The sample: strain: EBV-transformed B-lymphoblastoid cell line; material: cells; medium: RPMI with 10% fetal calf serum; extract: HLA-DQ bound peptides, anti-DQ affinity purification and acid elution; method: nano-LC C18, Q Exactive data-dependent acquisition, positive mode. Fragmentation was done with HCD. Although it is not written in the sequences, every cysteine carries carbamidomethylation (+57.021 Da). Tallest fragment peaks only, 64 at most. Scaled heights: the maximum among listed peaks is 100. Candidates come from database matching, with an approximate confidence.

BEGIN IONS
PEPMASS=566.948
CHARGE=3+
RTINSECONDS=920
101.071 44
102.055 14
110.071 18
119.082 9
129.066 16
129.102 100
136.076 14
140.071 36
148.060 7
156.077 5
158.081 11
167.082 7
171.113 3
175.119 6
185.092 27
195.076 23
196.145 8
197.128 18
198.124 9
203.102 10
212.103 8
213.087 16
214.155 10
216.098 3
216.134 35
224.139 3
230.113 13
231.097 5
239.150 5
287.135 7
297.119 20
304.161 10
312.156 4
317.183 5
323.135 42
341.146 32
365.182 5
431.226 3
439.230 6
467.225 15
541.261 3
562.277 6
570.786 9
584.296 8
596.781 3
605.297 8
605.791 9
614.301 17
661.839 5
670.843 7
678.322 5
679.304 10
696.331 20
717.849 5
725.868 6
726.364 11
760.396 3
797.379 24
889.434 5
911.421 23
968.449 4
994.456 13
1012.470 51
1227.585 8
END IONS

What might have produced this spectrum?
ETQISKTNTQTYRE, 99%

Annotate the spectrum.
101.071 -> imm Q, 102.055 -> a1, 136.076 -> imm Y, 148.060 -> y1, 198.124 -> internal-SK-18, 203.102 -> a2, 212.103 -> internal-TQ-18, 213.087 -> b2-18, 216.098 -> internal-TN, 216.134 -> internal-SK, 230.113 -> internal-TQ, 231.097 -> b2, 287.135 -> y2-17, 304.161 -> y2, 317.183 -> internal-SKT, 341.146 -> b3-18, 431.226 -> internal-SKTN, 467.225 -> y3, 541.261 -> b5-18, 562.277 -> y9-17^2, 570.786 -> y9^2, 605.297 -> y10-18^2, 605.791 -> y10-17^2, 614.301 -> y10^2, 661.839 -> y11-18^2, 670.843 -> y11^2, 678.322 -> y5-18, 679.304 -> y5-17, 696.331 -> y5, 725.868 -> y12-18^2, 726.364 -> y12-17^2, 797.379 -> y6, 911.421 -> y7, 994.456 -> y8-18, 1012.470 -> y8, 1227.585 -> y10

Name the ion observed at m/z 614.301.
m/z: 614.301 | Ion: y10^2 | Description: the last 10 residues (SKTNTQTYRE), charge 2+

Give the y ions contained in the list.
y1, y2, y3, y5, y6, y7, y8, y9, y10 and y11.